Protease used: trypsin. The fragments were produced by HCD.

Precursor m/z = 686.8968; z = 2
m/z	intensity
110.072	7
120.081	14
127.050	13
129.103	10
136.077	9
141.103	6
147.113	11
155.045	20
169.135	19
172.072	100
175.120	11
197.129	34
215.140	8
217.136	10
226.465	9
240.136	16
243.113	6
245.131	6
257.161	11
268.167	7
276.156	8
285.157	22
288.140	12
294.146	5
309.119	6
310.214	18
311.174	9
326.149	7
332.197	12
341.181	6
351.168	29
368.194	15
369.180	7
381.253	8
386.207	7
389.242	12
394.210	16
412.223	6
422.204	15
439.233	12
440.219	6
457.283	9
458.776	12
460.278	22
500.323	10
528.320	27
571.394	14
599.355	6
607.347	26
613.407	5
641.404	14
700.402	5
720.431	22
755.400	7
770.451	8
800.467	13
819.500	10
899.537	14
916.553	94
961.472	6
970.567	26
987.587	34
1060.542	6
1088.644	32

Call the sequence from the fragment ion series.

Precursor at m/z 686.8968 and 2+, hence neutral mass 1371.779 Da.

y-ion ladder, read starting at the C-terminus, from H2O plus a proton (19.018):
y1 147.113: +128.095 = K
y2 276.156: +129.043 = E
y3 389.242: +113.086 = L/I
y4 460.278: +71.036 = A
y5 607.347: +147.069 = F
y6 720.431: +113.084 = L/I
y7 819.500: +99.069 = V
y8 916.553: +97.053 = P
y9 987.587: +71.034 = A
y10 1088.644: +101.057 = T
Step from the final y ion to the whole peptide (MH+): 284.14 = possibly F + H, or Q + R

Series: b; read from: N-terminus; start: a proton (1.007):
b2 172.072: +171.065 = possibly G + N
b3 285.157: +113.085 = L/I
b4 386.207: +101.050 = T

That gives [171.065 Da]LTAPVLFALEK; these steps do not settle the rest. L = Leu or Ile.

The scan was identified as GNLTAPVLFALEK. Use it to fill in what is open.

The gap of 171.065 is GN, calculated 171.064.
The peptide's calculated mass is 1371.776 Da.

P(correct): 99%
Assignments: 147.11 is y(1) | 276.16 is y(2) | 389.24 is y(3) | 460.28 is y(4) | 607.35 is y(5) | 720.43 is y(6) | 819.50 is y(7) | 916.55 is y(8) | 458.78 is y(8)++ | 987.59 is y(9) | 1088.64 is y(10) | 172.07 is b(2) | 285.16 is b(3) | 386.21 is b(4) | 129.10 is y(1)-H2O | 970.57 is y(9)-NH3 | 155.05 is b(2)-NH3 | 368.19 is b(4)-H2O | 369.18 is b(4)-NH3 | 439.23 is b(5)-H2O | 440.22 is b(5)-NH3 | 257.16 is a(3) | 169.14 is int. PV-CO | 197.13 is int. PV | 215.14 is int. LT | 268.17 is int. APV | 310.21 is int. PVL | 332.20 is int. LFA | 381.25 is int. APVL | 457.28 is int. PVLF | 528.32 is int. PVLFA | 641.40 is int. PVLFAL | 120.08 is Imm-F